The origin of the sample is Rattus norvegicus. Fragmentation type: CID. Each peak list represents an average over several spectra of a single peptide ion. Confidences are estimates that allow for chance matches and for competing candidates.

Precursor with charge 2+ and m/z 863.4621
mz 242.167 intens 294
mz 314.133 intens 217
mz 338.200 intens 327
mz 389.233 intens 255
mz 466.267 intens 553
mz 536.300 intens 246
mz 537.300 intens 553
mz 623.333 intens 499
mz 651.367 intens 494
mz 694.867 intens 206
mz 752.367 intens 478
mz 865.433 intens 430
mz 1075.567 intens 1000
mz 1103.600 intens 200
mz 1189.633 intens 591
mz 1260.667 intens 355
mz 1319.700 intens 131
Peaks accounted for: b3 (338.200), b4 (466.267), y5 (536.300), b5 (537.300), y6 (623.333), b6 (651.367), y13²⁺ (694.867), y7 (752.367), y8 (865.433), y10 (1075.567), b10 (1103.600), y11 (1189.633), y12 (1260.667), b12-H2O (1319.700)
Call: Q(-17.03)LLQANPILESFGNAK
Match confidence: 0.99
Modifications: cyclisation to pyroglutamate on Q1
Elemental formula: C78H124N20O24
Monoisotopic mass: 1724.9097 Da
Explained intensity: 89%
Cleavages seen: 8 of 15
Source protein: Myosin-10 (Myh10, Q9JLT0)
Protein positions: 217-232